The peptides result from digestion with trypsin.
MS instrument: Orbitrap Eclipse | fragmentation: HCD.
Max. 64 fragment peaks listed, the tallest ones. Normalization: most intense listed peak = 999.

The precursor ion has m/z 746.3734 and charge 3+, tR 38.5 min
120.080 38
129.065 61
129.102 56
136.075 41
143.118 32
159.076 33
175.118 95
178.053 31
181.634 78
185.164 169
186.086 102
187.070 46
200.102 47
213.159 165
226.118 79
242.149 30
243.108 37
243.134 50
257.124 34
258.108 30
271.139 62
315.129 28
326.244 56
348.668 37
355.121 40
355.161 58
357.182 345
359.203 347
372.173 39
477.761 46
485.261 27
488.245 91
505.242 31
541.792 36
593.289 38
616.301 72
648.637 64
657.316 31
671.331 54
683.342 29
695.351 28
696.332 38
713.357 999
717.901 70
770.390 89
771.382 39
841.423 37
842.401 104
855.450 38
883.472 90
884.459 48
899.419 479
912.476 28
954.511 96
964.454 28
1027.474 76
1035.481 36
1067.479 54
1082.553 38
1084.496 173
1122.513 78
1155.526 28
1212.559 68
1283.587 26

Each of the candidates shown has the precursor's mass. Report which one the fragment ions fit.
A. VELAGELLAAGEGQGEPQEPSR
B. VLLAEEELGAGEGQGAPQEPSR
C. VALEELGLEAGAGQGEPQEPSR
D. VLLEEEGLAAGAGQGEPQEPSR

D, sequence VLLEEEGLAAGAGQGEPQEPSR.

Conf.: 0.99
Fragment assignments: 129.065 is int(AG), 159.076 is int(EG-CO), 175.118 is y1, 185.164 is a2, 186.086 is int(GQ), 187.070 is int(EG), 200.102 is int(AAG), 213.159 is b2, 226.118 is int(PQ), 242.149 is int(GLA), 243.108 is int(GQG), 243.134 is int(LE), 257.124 is int(AGQ), 258.108 is int(QE), 271.139 is int(AAGA), 315.129 is int(QGE), 326.244 is b3, 348.668 is y6-NH3++, 355.161 is int(EPQ), 357.182 is y6++, 359.203 is y3, 372.173 is int(LEE), 485.261 is int(LLEE), 488.245 is y4, 505.242 is y9-H2O++, 616.301 is y5, 695.351 is b6-H2O, 696.332 is y6-NH3, 713.357 is y6, 770.390 is b7, 842.401 is y7, 883.472 is b8, 899.419 is y8, 954.511 is b9, 1027.474 is y9, 1067.479 is y10-NH3, 1084.496 is y10, 1155.526 is y11, 1212.559 is y12, 1283.587 is y13